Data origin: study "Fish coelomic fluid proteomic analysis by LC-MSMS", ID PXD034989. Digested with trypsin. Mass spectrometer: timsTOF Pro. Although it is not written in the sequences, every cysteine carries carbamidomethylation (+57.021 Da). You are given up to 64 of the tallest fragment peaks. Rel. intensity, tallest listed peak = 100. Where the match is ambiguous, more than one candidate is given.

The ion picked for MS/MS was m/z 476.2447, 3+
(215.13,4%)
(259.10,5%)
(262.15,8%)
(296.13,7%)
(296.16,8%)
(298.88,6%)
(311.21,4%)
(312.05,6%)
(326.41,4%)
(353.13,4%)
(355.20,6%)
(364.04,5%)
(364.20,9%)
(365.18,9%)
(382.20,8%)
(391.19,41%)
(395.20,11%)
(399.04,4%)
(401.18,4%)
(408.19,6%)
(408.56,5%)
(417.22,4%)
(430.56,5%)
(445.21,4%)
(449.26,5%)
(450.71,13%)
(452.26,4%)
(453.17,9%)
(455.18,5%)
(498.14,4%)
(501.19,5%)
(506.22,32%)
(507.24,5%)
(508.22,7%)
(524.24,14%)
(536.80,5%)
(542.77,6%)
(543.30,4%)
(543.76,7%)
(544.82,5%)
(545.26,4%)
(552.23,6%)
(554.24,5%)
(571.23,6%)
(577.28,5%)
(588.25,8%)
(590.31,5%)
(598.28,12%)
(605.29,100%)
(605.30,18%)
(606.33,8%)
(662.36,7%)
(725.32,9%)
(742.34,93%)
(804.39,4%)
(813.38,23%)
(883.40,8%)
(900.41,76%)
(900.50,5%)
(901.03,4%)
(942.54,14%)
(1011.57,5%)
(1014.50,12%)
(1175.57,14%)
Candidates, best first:
- TLQAISAHVDESR: near certain
Monoisotopic mass: 1425.7212 Da; Precursor mass error: -6.3 ppm; Share of listed intensity explained: 60%; Cleavages seen: 10 of 12; Precursor neutral mass: 1425.712 Da; Order not shown by the fragments: T1-L2, S12-R13
Peak annotations: y(2) at 262.15, y(3) at 391.19, y(4) at 506.22, y(5) at 605.29, y(6) at 742.34, y(7) at 813.38, y(8) at 900.41, y(8)^2+ at 450.71, y(9)^2+ at 507.24, y(10)^2+ at 542.77, b(2) at 215.13, y(5)-17 at 588.25, y(6)-17 at 725.32, y(8)-17 at 883.40, y(11)-17^2+ at 598.28, int. SAH at 296.13, int. SAHV at 395.20